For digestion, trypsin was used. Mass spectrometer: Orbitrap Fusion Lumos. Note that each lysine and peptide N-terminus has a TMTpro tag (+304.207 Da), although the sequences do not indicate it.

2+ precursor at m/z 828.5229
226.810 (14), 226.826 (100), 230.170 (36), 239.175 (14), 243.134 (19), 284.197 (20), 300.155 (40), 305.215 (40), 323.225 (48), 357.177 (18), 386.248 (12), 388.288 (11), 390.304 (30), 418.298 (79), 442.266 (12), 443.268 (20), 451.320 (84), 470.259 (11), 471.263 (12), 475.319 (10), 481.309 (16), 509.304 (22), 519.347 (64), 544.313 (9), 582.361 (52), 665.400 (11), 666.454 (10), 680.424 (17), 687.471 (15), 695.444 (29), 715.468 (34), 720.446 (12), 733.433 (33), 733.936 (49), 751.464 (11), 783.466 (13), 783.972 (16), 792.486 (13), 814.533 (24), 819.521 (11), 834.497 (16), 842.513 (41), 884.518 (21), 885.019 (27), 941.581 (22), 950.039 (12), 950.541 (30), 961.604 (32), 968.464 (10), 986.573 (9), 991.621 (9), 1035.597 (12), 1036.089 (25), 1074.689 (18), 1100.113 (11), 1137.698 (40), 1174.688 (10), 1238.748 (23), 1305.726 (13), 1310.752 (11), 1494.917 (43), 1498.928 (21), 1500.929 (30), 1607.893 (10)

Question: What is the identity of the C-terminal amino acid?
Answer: Lysine (K)

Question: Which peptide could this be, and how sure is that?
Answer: ITPVVFIMK
P(correct): 99%

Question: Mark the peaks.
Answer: 305.215 [tag ion] | 390.304 [a1] | 418.298 [b1] | 443.268 [int PVVF] | 451.320 [y1] | 519.347 [b2] | 582.361 [y2] | 687.471 [a4] | 695.444 [y3] | 715.468 [b4] | 814.533 [b5] | 819.521 [precursor-H2O 2+] | 842.513 [y4] | 941.581 [y5] | 961.604 [b6] | 1074.689 [b7] | 1137.698 [y7] | 1238.748 [y8]